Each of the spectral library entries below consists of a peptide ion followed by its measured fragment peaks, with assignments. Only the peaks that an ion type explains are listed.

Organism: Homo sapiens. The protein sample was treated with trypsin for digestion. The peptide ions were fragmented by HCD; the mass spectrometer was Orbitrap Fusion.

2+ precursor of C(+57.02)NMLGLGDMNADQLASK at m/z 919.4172
1319.638 ... 315 "y13"
1149.510 ... 402 "y11"
1092.513 ... 94 "y10"
977.468 ... 110 "y9"
558.225 ... 92 "b5-H2O"
546.324 ... 190 "y5"
418.266 ... 97 "y4"
406.122 ... 853 "b3"
389.093 ... 98 "b3-NH3"
378.127 ... 95 "a3"
305.181 ... 135 "y3"
275.081 ... 999 "b2"
234.145 ... 129 "y2"
147.112 ... 100 "y1"
133.043 ... 129 "a1"
129.102 ... 117 "y1-H2O"
Certainty: near certain, 99%

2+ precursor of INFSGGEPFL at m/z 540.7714
705.321 ... 515 "b7"
688.298 ... 341 "b7-NH3"
687.310 ... 139 "b7-H2O"
677.324 ... 130 "a7"
559.256 ... 97 "b6-NH3"
558.269 ... 79 "b6-H2O"
376.224 ... 755 "y3"
375.203 ... 231 "b3"
349.151 ... 108 "NFS internal"
331.126 ... 210 "SGGE internal"
284.125 ... 88 "GEP internal"
279.170 ... 502 "y2"
262.120 ... 155 "NF internal"
245.129 ... 657 "PF internal"
244.092 ... 118 "GGE internal"
234.124 ... 133 "NF-CO internal"
228.134 ... 689 "b2"
227.103 ... 118 "EP internal"
217.134 ... 999 "PF-CO internal"
211.108 ... 132 "b2-NH3"
187.071 ... 103 "GE internal"
132.102 ... 489 "y1"
120.081 ... 897 "F immonium"
Certainty: near certain, 99%